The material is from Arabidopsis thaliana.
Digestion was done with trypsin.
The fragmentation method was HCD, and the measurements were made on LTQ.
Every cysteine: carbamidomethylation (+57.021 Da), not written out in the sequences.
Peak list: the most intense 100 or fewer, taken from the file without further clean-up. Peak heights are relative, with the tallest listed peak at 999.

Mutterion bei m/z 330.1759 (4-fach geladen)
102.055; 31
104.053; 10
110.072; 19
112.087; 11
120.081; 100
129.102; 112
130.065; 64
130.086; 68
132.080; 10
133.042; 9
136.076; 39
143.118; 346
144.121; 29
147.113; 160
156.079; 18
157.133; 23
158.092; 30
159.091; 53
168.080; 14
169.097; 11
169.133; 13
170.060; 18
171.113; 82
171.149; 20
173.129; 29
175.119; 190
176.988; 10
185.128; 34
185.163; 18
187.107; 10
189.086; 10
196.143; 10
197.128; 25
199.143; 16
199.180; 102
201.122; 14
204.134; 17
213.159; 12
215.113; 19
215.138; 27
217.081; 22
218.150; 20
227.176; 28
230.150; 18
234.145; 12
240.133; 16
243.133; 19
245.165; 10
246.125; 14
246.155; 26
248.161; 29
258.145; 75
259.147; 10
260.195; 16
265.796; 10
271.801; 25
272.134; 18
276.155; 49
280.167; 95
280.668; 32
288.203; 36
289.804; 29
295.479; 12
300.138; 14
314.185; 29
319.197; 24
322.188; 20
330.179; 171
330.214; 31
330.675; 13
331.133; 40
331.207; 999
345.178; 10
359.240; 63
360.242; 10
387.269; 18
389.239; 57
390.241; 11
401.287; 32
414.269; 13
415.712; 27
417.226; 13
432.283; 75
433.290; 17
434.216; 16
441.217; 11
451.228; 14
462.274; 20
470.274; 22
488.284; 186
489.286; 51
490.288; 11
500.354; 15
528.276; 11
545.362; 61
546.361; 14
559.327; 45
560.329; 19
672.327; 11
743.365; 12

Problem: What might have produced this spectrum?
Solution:
- KREEEWALEK, 0.98

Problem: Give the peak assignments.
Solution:
y1: 147.113
y1-H2O: 129.102
y2-H2O: 258.145
y1-NH3: 130.086
y3: 389.239
imm. W: 159.091
y2: 276.155
imm. E: 102.055
b5: 672.327
y3 isotope: 390.241
imm. R-NH3: 112.087
y2-H2O isotope: 259.147

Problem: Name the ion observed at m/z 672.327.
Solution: What appears at m/z 672.327 is b5, namely the first 5 residues (KREEE), charge 1+.